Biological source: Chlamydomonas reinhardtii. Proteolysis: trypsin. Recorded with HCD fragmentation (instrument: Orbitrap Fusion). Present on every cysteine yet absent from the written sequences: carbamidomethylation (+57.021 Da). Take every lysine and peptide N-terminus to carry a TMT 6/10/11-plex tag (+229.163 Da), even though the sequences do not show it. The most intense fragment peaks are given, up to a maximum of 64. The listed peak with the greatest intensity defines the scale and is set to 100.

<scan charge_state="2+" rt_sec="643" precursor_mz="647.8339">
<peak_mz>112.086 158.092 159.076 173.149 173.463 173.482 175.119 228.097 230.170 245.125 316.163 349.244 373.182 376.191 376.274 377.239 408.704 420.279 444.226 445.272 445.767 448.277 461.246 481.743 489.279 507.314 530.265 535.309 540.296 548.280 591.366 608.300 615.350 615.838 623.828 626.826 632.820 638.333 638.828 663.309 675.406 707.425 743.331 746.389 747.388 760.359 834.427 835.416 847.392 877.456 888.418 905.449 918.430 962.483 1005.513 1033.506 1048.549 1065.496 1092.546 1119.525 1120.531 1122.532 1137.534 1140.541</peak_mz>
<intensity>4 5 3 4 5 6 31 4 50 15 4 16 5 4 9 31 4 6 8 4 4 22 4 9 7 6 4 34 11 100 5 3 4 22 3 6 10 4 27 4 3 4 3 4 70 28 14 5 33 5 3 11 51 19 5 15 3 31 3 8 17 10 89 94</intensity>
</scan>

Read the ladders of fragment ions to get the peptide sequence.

Converting the precursor at m/z 647.8339 (2+) to neutral mass gives 1293.653 Da.

For the y series, read from the C-terminus and start from water plus a proton (19.018):
y1 175.119: +156.101 = R
y(n) 461.246: +286.127 = residues not identified by this step
y(n) 548.280: +87.034 = S
y(n) 663.309: +115.029 = D
y(n) 760.359: +97.050 = P
y(n) 847.392: +87.033 = S
y(n) 918.430: +71.038 = A
What remains between the final y ion and the whole peptide (MH+)? 376.23 = F with the terminal +229.16

In the b series, reading runs from the N-terminus and begins at a proton (1.007):
b1 377.239: +376.232 = F with the terminal +229.16
b2 448.277: +71.038 = A
b3 535.309: +87.032 = S
b5 747.388: +212.079 = tentatively D + P, order unknown
b6 834.427: +87.039 = S
b7 905.449: +71.022 = A
b8 962.483: +57.034 = G
b9 1033.506: +71.023 = A
Between the last b ion and the whole peptide (MH+ - H2O): 243.14 = tentatively R + S, order unknown

The complement of y 175.119 lies 87.04 from b 1033.506: S

The match is the peptide FASPDSAGASR. Its calculated mass is 1293.652 Da.

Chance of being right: 99%
Assignments: y1 at 175.119 | y5 at 461.246 | y6 at 548.280 | y7 at 663.309 | y8 at 760.359 | y9 at 847.392 | y10 at 918.430 | b1 at 377.239 | b2 at 448.277 | b3 at 535.309 | b5 at 747.388 | b6 at 834.427 | b7 at 905.449 | b8 at 962.483 | b9 at 1033.506 | y1-NH3 at 158.092 | y2-NH3 at 245.125 | y3-NH3 at 316.163 | y4-NH3 at 373.182 | y5-NH3 at 444.226 | y6-H2O at 530.265 | y8-NH3 at 743.331 | a1 at 349.244 | a2 at 420.279 | a3 at 507.314 | parent-H2O^2 at 638.828 | int. AS at 159.076 | imm(R-NH3) at 112.086 | whole tag at 230.170